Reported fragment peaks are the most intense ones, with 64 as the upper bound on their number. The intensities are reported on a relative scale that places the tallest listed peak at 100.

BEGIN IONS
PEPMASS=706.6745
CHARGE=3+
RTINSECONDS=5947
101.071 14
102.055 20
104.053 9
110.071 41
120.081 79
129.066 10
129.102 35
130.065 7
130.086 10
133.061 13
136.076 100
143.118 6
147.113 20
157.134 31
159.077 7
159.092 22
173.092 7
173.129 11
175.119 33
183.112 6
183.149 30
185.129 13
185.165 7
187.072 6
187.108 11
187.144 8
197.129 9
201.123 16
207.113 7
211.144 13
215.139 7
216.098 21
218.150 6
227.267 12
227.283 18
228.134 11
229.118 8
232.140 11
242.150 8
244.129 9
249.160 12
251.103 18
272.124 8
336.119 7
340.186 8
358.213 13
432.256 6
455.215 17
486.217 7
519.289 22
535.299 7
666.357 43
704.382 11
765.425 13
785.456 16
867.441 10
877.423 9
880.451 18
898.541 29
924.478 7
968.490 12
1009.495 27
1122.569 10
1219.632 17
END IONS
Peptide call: DPTATMYEQLTYSEVLEK (prob. 0.90)
Modifications: none
Elemental formula: C93H144N20O34S
Calculated monoisotopic mass: 2116.9875 Da
Error: +6.7 ppm
Matched intensity: 23%
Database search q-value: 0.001
Precursor neutral mass: 2117.002 Da
Interpreted peaks: 147.113 (y1), 704.382 (y6), 867.441 (y7), 968.490 (y8), 486.217 (b5), 129.102 (y1-H2O), 130.086 (y1-NH3), 101.071 (Imm-Q), 102.055 (Imm-E), 104.053 (Imm-M), 136.076 (Imm-Y)

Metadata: Protein digestion was performed with trypsin. How were the ions fragmented? By HCD.